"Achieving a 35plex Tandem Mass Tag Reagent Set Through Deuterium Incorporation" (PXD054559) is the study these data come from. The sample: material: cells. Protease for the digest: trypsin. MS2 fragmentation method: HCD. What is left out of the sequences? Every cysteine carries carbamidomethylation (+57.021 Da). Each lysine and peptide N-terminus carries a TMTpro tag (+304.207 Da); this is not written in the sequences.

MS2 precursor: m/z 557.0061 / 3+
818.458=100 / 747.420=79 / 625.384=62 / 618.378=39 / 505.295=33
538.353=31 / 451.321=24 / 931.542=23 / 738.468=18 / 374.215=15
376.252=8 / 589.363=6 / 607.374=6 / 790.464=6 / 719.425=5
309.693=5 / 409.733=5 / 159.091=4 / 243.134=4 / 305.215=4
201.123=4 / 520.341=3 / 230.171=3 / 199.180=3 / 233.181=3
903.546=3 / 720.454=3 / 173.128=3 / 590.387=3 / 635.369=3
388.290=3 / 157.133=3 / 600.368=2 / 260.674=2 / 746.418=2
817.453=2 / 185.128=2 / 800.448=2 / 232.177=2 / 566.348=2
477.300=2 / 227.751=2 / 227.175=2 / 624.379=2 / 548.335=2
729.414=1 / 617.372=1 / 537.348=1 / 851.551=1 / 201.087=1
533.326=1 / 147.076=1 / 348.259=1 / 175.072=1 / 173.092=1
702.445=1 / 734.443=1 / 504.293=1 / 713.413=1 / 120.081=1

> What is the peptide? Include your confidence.
AELEALLSSK
Est. probability: 0.99

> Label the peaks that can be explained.
internal-SS-CO (147.08), internal-AL-CO (157.13), internal-EA-CO (173.09), internal-LS-CO (173.13), internal-SS (175.07), internal-AL (185.13), internal-LL-CO (199.18), internal-EA (201.09), internal-LS (201.12), internal-LL (227.18), internal-EL (243.13), y2-H2O++ (260.67), tag ion (305.22), a1 (348.26), b1 (376.25), y1 (451.32), a2 (477.30), b2 (505.30), y2-H2O (520.34), y2 (538.35), a3 (590.39), b3-H2O (600.37), y3-H2O (607.37), b3 (618.38), y3 (625.38), a4 (719.43), y4-H2O (720.45), b4-H2O (729.41), y4 (738.47), b4 (747.42), a5 (790.46), b5-H2O (800.45), b5 (818.46), y5 (851.55), a6 (903.55), b6 (931.54)

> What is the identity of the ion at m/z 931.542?
Identity of m/z 931.542: b6 - the first 6 residues (AELEAL), charge 1+.

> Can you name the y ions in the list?
y1, y2, y3, y4 and y5.

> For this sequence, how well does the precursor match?
Since the calculated m/z is 557.0058, the error works out to +0.6 ppm.

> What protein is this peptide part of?
Myosin-14 (MYH14, Q7Z406), residues 1528 to 1537.